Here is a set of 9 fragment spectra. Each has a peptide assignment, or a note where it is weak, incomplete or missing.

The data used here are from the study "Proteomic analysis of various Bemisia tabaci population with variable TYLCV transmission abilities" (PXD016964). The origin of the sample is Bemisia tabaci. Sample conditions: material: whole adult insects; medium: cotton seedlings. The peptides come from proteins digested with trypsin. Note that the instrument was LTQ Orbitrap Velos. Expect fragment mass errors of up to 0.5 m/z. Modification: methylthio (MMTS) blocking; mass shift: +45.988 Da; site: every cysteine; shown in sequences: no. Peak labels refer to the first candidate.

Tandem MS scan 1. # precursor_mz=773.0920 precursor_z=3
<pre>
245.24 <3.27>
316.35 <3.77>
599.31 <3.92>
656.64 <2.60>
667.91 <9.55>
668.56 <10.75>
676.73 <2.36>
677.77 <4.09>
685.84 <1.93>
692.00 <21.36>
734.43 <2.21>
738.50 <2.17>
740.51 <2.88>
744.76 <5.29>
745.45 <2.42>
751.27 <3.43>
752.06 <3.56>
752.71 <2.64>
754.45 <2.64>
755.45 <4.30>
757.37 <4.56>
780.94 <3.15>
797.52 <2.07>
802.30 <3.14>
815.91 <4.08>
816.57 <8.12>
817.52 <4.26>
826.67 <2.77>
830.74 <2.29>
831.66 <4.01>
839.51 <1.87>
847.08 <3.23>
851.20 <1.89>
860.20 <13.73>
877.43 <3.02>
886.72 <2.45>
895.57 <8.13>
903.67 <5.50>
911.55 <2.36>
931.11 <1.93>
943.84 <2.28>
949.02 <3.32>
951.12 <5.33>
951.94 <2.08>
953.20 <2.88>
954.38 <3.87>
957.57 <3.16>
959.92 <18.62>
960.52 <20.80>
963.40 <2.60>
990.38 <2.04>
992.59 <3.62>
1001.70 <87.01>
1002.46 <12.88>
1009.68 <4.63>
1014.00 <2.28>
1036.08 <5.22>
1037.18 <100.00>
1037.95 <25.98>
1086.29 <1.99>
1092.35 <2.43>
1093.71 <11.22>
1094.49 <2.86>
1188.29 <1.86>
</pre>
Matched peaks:
668.56: y11 2+
752.71: y13 2+ +PA
780.94: y14 2+ +G
831.66: y15 2+ +T
860.20: y16 2+ +G
895.57: y17 2+ +A
960.52: y18 2+ +E
1009.68: y19 2+ +V
599.31: b6
757.37: b8 +GT
911.55: b10 +GP
Matches:
  DALVEAGTGPAFVAIVNFIERK (0.98)
PTMs: none; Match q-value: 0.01; Precursor neutral mass: 2316.254 Da

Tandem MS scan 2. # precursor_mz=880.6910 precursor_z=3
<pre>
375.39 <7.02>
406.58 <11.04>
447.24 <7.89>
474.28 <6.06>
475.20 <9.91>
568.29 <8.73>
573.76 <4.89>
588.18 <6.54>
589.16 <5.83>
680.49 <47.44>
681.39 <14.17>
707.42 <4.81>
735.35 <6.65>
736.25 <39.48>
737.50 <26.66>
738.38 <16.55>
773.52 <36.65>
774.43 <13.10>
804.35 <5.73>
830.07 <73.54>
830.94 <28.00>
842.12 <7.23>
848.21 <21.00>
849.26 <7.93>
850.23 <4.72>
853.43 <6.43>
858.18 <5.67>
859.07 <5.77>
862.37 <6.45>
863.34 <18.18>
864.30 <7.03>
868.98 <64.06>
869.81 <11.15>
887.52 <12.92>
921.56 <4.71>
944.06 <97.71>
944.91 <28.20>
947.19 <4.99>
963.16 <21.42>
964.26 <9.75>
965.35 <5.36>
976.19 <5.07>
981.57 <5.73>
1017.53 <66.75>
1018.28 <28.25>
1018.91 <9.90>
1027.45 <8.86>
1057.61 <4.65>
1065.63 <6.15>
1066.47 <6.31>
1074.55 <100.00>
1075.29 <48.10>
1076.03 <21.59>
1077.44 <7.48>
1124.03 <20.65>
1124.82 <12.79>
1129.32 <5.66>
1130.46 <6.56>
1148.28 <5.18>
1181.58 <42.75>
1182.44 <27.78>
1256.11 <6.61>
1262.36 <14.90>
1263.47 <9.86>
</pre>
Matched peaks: nothing assigned
Matches: no confident match
Precursor neutral mass: 2639.051 Da

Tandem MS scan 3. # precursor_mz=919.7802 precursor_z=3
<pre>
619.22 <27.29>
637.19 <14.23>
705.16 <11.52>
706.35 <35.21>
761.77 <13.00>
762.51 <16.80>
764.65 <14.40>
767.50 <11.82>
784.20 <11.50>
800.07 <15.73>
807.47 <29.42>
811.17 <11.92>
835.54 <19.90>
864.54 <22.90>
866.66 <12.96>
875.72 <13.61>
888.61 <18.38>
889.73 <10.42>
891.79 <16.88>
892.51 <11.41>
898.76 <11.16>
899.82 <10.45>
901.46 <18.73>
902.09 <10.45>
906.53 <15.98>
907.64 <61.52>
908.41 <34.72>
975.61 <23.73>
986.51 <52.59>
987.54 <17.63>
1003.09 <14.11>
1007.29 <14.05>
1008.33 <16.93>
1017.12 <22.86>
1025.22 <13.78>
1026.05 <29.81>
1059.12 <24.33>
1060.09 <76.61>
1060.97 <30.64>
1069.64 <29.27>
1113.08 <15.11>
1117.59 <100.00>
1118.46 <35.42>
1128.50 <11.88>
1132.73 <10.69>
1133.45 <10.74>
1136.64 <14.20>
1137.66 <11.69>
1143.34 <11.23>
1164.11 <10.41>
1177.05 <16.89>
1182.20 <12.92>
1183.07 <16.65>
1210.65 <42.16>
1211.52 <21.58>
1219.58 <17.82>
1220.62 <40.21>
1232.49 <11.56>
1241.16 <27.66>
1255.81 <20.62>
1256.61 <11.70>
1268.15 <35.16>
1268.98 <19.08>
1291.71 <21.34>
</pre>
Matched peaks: nothing assigned
Matches: none found
Precursor neutral mass: 2756.319 Da

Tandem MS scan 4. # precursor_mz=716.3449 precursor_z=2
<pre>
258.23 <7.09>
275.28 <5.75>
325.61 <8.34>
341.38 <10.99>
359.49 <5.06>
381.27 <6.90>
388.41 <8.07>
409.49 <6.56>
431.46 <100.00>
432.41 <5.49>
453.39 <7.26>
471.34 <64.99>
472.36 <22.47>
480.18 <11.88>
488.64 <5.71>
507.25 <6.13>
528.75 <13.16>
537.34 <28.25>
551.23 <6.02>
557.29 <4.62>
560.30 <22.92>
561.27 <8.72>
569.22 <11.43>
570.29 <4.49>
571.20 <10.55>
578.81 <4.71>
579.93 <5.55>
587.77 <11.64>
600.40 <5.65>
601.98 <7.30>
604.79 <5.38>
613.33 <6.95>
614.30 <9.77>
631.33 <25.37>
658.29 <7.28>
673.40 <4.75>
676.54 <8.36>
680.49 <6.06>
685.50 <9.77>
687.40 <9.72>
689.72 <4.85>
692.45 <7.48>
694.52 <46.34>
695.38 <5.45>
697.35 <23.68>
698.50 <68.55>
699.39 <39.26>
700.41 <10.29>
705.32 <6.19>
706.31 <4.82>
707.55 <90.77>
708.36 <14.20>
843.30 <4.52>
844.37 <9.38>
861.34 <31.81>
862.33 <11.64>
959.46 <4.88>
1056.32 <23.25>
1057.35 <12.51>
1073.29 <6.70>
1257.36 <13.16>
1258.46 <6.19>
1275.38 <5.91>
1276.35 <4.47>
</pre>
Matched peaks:
388.41: y3 +GRR
631.33: y5 +NE
861.34: y7 +TE
431.46: y7 2+
488.64: y8 2+ +D
537.34: y9 2+ +P
587.77: y10 2+ +T
258.23: b3 +GLS
571.20: b6 +TPD
1257.36: b12
613.33: y5-H2O
614.30: y5-NH3
843.30: y7-H2O
844.37: y7-NH3
959.46: y8-NH3
1056.32: y9-NH3
707.55: precursor-H2O 2+
862.33: y7 isotope
1057.35: y9-NH3 isotope
1258.46: b12 isotope
Matches:
  GLSTPDTENEGRR (0.98)
PTMs: none; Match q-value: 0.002; Precursor neutral mass: 1430.675 Da

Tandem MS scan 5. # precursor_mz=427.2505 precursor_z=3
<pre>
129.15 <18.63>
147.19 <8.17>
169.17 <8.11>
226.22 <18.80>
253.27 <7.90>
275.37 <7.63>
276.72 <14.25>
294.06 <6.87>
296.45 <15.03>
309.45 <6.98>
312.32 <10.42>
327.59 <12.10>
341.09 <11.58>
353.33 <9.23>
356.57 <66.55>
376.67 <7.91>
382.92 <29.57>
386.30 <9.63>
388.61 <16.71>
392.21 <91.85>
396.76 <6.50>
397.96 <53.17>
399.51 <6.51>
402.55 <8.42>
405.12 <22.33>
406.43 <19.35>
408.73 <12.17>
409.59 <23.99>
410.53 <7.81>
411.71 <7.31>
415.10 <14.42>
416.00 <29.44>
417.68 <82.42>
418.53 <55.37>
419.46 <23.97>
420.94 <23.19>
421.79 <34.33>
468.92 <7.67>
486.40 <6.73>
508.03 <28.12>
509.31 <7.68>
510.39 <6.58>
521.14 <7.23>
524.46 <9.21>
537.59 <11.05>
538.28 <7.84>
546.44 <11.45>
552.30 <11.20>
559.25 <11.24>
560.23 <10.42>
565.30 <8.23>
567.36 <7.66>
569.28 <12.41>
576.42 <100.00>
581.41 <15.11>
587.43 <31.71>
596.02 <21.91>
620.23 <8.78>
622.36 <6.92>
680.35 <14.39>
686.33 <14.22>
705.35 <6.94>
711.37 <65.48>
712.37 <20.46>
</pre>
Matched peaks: nothing assigned
Matches: no confident match
Precursor neutral mass: 1278.730 Da

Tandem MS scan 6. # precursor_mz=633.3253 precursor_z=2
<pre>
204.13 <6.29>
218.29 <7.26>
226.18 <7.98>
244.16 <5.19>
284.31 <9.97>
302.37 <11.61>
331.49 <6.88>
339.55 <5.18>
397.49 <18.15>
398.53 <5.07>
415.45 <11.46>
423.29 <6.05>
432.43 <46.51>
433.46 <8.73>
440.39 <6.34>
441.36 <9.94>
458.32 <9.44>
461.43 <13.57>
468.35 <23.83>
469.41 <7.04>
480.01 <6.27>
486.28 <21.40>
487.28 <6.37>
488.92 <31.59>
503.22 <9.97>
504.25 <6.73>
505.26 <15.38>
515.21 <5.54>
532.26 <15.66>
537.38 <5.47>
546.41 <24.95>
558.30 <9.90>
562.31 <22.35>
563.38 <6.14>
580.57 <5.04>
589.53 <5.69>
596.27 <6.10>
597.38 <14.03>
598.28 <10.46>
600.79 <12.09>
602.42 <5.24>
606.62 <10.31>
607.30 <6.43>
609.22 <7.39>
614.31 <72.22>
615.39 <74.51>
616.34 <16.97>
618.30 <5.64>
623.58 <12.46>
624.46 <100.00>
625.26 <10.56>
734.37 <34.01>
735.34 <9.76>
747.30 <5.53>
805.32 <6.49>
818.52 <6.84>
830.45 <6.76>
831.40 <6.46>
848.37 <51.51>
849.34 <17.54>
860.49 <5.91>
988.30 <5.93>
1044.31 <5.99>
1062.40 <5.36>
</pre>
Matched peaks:
204.13: y2 +GK
461.43: y5 +GSI
562.31: y6 +T
734.37: y8 +TA
848.37: y9 +N
488.92: y10 2+ +K
546.41: y11 2+ +D
532.26: b5
805.32: b8 +TAT
1062.40: b11 +GSI
830.45: y9-H2O
515.21: b5-NH3
624.46: precursor-H2O 2+
563.38: y6 isotope
735.34: y8 isotope
849.34: y9 isotope
Matches:
  SSDKNTATGSIGK (0.90)
PTMs: none; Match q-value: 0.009; Precursor neutral mass: 1264.636 Da

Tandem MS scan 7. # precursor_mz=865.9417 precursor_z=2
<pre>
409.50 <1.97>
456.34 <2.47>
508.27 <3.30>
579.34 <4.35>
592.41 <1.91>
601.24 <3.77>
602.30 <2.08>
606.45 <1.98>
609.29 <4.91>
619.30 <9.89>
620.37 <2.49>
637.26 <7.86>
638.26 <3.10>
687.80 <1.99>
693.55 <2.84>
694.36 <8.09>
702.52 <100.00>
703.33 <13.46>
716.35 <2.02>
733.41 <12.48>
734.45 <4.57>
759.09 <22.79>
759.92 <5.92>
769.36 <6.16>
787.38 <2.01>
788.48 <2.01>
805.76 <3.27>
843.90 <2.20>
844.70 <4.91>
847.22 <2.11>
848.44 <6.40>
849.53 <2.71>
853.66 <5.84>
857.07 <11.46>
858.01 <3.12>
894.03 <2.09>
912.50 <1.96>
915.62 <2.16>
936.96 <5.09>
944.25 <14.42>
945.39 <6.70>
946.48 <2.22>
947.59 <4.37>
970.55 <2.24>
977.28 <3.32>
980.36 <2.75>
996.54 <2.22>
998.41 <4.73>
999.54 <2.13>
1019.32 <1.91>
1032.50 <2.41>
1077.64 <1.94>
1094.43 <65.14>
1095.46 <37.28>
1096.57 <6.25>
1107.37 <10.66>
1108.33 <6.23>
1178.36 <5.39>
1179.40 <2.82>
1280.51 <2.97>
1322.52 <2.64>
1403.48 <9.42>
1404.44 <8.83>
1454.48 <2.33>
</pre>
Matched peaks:
508.27: y4
694.36: y6 +DA
944.25: y8 +SY
1107.37: y9 +Y
1178.36: y10 +A
1403.48: y12 +PQ
702.52: y12 2+
759.09: y13 2+ +L
787.38: b7
1280.51: b12
769.36: b7-H2O
1019.32: b9-H2O
857.07: precursor-H2O 2+
945.39: y8 isotope
1108.33: y9 isotope
1179.40: y10 isotope
1404.44: y12 isotope
Matches:
  LTLPQAYSYDAGLYR (0.99)
PTMs: none; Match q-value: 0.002; Precursor neutral mass: 1729.869 Da

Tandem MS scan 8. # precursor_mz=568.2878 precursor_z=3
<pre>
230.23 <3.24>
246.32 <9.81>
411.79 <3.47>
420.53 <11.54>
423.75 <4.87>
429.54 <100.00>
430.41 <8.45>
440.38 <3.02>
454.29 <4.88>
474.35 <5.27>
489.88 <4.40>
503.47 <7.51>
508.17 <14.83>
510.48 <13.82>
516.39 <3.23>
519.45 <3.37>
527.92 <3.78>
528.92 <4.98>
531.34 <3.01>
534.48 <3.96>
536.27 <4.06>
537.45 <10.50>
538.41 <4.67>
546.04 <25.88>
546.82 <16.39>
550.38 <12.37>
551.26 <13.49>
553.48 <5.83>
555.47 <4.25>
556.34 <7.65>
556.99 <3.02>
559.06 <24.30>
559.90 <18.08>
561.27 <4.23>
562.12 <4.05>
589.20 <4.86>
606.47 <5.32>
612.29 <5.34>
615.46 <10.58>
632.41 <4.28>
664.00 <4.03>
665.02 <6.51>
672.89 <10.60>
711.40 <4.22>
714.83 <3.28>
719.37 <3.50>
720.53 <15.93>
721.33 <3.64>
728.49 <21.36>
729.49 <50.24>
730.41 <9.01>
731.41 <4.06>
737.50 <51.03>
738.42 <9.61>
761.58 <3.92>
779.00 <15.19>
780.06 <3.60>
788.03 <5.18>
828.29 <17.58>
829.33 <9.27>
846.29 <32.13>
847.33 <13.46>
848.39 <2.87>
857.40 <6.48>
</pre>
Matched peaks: nothing assigned
Matches: not identified
Precursor neutral mass: 1701.842 Da

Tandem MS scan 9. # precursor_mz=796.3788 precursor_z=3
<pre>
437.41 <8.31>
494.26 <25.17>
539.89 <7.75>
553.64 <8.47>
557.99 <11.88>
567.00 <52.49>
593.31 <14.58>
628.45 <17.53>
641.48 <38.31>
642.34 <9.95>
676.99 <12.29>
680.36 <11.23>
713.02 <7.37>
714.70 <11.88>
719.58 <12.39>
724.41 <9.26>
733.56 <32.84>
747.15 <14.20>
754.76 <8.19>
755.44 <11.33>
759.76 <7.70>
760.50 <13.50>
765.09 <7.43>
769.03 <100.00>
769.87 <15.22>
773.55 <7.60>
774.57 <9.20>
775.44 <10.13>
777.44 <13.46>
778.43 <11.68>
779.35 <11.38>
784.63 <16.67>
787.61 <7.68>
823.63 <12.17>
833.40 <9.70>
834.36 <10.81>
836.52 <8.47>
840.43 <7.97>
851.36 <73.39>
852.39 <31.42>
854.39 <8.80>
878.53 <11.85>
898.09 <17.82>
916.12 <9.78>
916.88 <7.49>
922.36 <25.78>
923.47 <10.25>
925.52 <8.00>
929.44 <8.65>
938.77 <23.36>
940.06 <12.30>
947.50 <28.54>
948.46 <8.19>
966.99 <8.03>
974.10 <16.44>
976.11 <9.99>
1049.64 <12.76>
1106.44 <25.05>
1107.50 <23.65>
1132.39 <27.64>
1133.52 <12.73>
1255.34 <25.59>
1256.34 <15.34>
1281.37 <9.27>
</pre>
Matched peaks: nothing assigned
Matches: not identified
Precursor neutral mass: 2386.115 Da